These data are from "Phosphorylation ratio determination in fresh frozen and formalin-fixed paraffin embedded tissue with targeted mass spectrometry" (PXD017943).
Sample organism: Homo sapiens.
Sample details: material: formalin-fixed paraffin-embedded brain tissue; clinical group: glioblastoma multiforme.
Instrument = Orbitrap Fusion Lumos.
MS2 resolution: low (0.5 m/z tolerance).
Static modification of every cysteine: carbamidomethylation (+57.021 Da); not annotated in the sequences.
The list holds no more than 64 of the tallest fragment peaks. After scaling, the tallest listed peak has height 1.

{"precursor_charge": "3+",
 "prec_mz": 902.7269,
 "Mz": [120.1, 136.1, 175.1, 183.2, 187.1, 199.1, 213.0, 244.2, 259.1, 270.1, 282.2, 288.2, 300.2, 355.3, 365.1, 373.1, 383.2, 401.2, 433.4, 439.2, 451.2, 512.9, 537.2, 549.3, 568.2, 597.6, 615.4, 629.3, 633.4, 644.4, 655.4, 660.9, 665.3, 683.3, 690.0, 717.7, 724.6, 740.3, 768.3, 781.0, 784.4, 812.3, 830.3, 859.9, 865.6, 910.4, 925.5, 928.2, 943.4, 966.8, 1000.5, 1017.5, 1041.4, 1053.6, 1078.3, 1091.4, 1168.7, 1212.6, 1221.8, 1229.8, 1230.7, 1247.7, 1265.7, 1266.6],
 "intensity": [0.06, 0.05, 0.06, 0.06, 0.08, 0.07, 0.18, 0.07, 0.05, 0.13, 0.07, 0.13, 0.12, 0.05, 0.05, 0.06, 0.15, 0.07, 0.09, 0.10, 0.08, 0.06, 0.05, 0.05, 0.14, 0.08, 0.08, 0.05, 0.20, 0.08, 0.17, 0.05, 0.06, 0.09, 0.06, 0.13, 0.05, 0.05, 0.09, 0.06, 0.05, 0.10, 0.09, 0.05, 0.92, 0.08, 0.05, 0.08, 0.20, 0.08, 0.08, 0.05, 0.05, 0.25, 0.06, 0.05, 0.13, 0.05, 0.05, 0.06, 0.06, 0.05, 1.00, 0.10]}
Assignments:
175.1,y1
288.2,y2
451.2,y3
655.4,y5
865.6,y7
1053.6,y9
1168.7,y10
1265.7,y11
633.4,y11²⁺
690.0,y12²⁺
259.1,b2
928.2,b7
1041.4,b8
1247.7,y11-H2O
537.2,b4-H2O
830.3,b7-H3PO4
943.4,b8-H3PO4
1000.5,b9-H3PO4
1017.5,b18-H2O²⁺
433.4,y7²⁺ or y3-H2O
120.1,Imm-F
136.1,Imm-Y
Putative peptide: EES(+79.97)EEDELGETLPDSTPLGFYLR (firm, 99%)
Precursor error: -1.6 ppm; Share of listed intensity explained: 55%; Taxon: Homo sapiens